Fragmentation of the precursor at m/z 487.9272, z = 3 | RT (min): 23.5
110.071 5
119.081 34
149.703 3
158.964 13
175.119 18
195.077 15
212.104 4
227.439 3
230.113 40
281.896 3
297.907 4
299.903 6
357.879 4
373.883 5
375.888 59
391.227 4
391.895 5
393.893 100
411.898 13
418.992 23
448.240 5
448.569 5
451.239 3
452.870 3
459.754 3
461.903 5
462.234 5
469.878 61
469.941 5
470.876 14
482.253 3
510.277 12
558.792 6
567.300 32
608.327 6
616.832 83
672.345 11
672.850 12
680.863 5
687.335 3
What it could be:
#1 TQVNTHAEHLRR, probability 99%
Molecular formula: C60H100N24O19; Calculated monoisotopic mass: 1460.7597 Da; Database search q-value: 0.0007; Protein: Apolipoprotein A-IV (APOA4, M3W955); Location: 144-155; Species: Felis catus; Order taken from the database: A7-R11
Explained peaks:
imm H	110.071
y1	175.119
b2-H2O	212.104
b2	230.113
y6++	391.227
y7-NH3++	451.239
y7++	459.754
precursor-NH3+++	482.253
y8++	510.277
y9++	567.300
y10++	616.832
y11-NH3++	672.345
y11-NH3++ iso1	672.850
y11++	680.863

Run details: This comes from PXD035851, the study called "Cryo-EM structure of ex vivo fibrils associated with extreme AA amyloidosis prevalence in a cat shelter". Sample species: Felis catus. Sample conditions: strain: domestic short hair; material: kidney; health: AA amyloidosis with renal failure; setting: animal shelter. Proteolysis: trypsin. Run on Q Exactive, fragmented with HCD.